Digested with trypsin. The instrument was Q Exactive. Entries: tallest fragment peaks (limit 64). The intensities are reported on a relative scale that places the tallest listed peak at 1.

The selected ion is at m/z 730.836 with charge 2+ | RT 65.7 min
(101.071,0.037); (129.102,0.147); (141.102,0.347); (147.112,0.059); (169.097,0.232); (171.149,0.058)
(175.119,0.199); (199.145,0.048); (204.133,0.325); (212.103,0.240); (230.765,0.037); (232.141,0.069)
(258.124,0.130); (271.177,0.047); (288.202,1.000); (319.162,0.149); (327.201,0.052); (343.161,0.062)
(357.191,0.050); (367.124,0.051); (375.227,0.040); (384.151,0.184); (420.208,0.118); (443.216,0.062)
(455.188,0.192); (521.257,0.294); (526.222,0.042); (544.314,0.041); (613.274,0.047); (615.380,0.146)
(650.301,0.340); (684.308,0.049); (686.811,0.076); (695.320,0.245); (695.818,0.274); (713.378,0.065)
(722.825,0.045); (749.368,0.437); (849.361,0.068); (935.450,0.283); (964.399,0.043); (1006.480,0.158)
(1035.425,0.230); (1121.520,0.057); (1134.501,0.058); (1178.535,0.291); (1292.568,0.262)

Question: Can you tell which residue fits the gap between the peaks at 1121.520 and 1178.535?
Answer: Here the gap is 57.015, a match for glycine (G) with its residue mass of 57.021.

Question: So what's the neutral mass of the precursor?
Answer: Take the m/z, subtract 1.00728, multiply what remains by 2, and you get 1459.657 Da.

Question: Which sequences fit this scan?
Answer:
1. APNGDAWVETTDGK	99%

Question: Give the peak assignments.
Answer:
ion	m/z
y7	749.368
a2	141.102
y6	650.301
y2	204.133
y5	521.257
y11	1178.535
y8	935.450
y13++ iso1	695.818
y12	1292.568
y13++	695.320
int(PN)	212.103
b2	169.097
b5	455.188
int(PNGD)	384.151
y9	1006.480
y3	319.162
y1-H2O	129.102
int(AW)	258.124
y4	420.208
y13-NH3++	686.811
y1	147.112
y10	1121.520
int(AWV)	357.191
b6	526.222

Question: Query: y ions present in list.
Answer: y1, y2, y3, y4, y5, y6, y7, y8, y9, y10, y11, y12 and y13.